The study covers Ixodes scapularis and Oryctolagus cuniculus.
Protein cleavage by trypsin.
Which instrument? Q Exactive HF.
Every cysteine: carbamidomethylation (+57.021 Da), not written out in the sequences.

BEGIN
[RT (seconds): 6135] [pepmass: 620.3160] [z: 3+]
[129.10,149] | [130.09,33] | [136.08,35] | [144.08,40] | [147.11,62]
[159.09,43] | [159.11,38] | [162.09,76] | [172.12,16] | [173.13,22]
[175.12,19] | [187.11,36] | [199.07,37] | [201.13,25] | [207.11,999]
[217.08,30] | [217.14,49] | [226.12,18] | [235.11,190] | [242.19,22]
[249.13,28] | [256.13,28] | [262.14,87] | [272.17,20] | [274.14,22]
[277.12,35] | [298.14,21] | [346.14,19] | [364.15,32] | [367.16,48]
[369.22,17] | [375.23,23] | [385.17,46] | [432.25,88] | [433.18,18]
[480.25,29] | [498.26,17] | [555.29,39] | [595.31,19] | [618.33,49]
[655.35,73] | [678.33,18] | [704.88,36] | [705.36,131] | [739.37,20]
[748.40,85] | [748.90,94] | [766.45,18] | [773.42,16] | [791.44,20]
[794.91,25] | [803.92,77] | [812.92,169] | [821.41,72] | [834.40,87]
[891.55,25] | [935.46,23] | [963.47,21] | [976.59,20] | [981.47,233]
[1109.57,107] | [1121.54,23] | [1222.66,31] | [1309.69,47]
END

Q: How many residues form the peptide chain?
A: Peptide length = 16 residues.

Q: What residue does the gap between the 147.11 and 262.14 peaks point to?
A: Peak-to-peak difference 115.03; matches aspartate (D), residue mass 115.03.

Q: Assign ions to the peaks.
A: {"y1": 147.11, "y2": 262.14, "y3": 375.23, "y4": 432.25, "y5": 618.33, "y6": 705.36, "y7": 834.40, "y8": 981.47, "y9": 1109.57, "y9(2+)": 555.29, "y10": 1222.66, "y11": 1309.69, "y11(2+)": 655.35, "y12(2+)": 704.88, "y13(2+)": 748.40, "y14(2+)": 812.92, "b2": 235.11, "b3": 364.15, "y1-H2O": 129.10, "y1-NH3": 130.09, "y8-H2O": 963.47, "y14-H2O(2+)": 803.92, "b3-H2O": 346.14, "b4-H2O": 433.18, "a2": 207.11, "internal SV-CO": 159.11, "internal SL-CO": 173.13, "internal SV": 187.11, "internal ES-H2O": 199.07, "internal SL": 201.13, "internal ES": 217.08, "internal LK": 242.19, "internal FE-CO": 249.13, "internal SVS-H2O": 256.13, "internal SVS": 274.14, "internal FE": 277.12, "immonium W": 159.09, "y13(2+) 13C": 748.90}

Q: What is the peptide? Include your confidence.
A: SFESVSLKFESWGLDK 99%

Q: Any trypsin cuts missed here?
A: Uncut after K8; total 1.

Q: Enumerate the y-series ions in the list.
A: y1, y2, y3, y4, y5, y6, y7, y8, y9, y10, y11, y12, y13 and y14.

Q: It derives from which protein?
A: Putative vitellogenin-2 (A0A4D5RGL4, Ixodes scapularis), residues 704 to 719; it is shared, with other genes numbering 2.

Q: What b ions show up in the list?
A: b2 and b3.